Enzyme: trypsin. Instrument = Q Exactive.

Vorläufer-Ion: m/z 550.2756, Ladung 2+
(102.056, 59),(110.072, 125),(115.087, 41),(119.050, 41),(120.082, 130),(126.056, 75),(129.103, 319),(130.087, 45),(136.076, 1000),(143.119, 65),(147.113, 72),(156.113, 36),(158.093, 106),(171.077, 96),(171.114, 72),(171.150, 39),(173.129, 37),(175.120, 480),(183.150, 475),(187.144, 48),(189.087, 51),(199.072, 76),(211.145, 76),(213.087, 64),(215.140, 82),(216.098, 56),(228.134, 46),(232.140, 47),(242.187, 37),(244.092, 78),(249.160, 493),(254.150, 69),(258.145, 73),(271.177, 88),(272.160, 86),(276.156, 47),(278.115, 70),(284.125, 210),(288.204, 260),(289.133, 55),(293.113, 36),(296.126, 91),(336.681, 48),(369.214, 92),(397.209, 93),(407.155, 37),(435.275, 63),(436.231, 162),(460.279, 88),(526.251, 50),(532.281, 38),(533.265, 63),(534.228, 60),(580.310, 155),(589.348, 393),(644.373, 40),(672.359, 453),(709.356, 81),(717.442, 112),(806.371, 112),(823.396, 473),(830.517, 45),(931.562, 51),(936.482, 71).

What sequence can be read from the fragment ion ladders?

The precursor at m/z 550.2756, charge 2+, has a neutral mass of 1098.537 Da.

In the y series, reading runs from the C-terminus and begins at water plus a proton (19.018):
y1 175.120: +156.102 = R
y2 288.204: +113.084 = L/I
y4 580.310: +292.106 = possibly E + Y (order not shown)
y5 709.356: +129.046 = E
y6 823.396: +114.040 = N
y7 936.482: +113.086 = L/I
Between the last y ion and the whole peptide (MH+): 163.06 = Y

Result: YLNE(292.106 Da)LR, incomplete where a mass is shown. I and L are not distinguished.

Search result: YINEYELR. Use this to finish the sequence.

Gap 292.106 -> YE (292.106)
Calculated mass 1098.535 Da; observed 1098.537 Da.

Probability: 0.99
Peak labels: imm(E) 102.06 | imm(Y) 136.08 | y1-NH3 158.09 | y1 175.12 | a2 249.16 | y2-NH3 271.18 | y2 288.20 | int NEY 407.16 | y4 580.31 | y5 709.36 | y6-NH3 806.37 | y6 823.40 | y7 936.48